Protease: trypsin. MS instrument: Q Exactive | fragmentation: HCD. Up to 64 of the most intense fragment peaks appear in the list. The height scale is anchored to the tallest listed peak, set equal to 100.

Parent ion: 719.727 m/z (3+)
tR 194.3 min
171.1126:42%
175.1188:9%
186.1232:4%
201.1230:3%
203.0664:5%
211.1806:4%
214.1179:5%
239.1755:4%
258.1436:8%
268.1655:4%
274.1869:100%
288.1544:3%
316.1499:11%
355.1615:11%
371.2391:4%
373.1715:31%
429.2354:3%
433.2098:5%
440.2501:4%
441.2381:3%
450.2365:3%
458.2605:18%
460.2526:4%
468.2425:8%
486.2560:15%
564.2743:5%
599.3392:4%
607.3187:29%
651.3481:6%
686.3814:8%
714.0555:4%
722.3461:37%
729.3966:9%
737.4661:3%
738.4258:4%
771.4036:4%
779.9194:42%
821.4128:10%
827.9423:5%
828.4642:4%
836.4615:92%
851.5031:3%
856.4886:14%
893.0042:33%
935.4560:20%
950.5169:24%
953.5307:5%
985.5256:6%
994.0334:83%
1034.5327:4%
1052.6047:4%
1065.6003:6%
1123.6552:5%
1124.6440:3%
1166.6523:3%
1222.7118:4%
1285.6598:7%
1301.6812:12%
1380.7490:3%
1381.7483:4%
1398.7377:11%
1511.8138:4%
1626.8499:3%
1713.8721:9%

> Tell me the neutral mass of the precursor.
The m/z less the proton mass (1.00728), all multiplied by 3, is 2156.159 Da.

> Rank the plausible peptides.
1) GISDIITRPGLVNVDFADVR, firm

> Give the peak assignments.
b2 at 171.1126, y1 at 175.1188, int(VN-CO) at 186.1232, int(IS) at 201.1230, int(SD) at 203.0664, int(VN) at 214.1179, b3 at 258.1436, int(PGL) at 268.1655, y2 at 274.1869, int(ISD) at 316.1499, b4-H2O at 355.1615, int(ITR) at 371.2391, b4 at 373.1715, int(ISDI) at 429.2354, int(VDFA) at 433.2098, a5 at 458.2605, y4 at 460.2526, b5 at 486.2560, b6 at 599.3392, y5 at 607.3187, y12++ at 651.3481, prec-NH3+++ at 714.0555, y6 at 722.3461, y13++ at 729.3966, y14-NH3++ at 771.4036, y14++ at 779.9194, y7 at 821.4128, y15-NH3++ at 827.9423, y15++ at 836.4615, b8 at 856.4886, y16++ at 893.0042, y8 at 935.4560, y17++ at 950.5169, y18-NH3++ at 985.5256, y18++ at 994.0334, y9 at 1034.5327, b11 at 1123.6552, b11 13C at 1124.6440, b12 at 1222.7118, y12 at 1301.6812

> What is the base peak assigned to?
m/z 274.1869: y2, the last 2 residues (VR), charge 1+.

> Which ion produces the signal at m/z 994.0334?
mz=994.0334; ion=y18++; description=the last 18 residues (SDIITRPGLVNVDFADVR), charge 2+

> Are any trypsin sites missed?
None present.

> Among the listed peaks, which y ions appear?
y1, y2, y4, y5, y6, y7, y8, y9, y12, y13, y14, y15, y16, y17 and y18.